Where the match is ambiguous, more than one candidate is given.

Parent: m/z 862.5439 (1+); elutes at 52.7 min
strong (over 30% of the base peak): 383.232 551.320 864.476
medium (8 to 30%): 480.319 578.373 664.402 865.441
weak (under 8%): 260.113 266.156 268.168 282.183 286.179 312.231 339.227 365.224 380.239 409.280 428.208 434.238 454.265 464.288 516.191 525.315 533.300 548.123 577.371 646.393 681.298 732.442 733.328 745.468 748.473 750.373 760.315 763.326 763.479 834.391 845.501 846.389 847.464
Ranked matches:
#1 VVLPAPPAV (0.99)
PTMs: none
Calculated monoisotopic mass: 861.5324 Da
Precursor error: +4.9 ppm
Share of listed intensity explained: 66%
Protein match: Ran-binding protein 9 (RANBP9, Q96S59)
Residues: 33-41
Protein's organism: Homo sapiens
Order not fixed by the main ion series: P7-A8
Annotated peaks: {"y3-H2O": 268.168, "int LPA": 282.183, "y3": 286.179, "b3": 312.231, "y4-H2O": 365.224, "y4": 383.232, "b4": 409.280, "int PAPPA": 434.238, "y5": 454.265, "b5": 480.319, "y6": 551.320, "b6": 577.371, "y7": 664.402, "b8": 745.468, "y8": 763.479, "parent-NH3": 845.501}

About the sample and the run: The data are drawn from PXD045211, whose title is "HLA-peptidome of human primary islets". Organism of origin: Homo sapiens. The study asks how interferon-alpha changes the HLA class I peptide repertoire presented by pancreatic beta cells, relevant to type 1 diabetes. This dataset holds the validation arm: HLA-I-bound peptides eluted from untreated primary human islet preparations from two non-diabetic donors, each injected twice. Keep in mind that nobody digested this sample with a protease before measuring it. The instrument used was timsTOF SCP.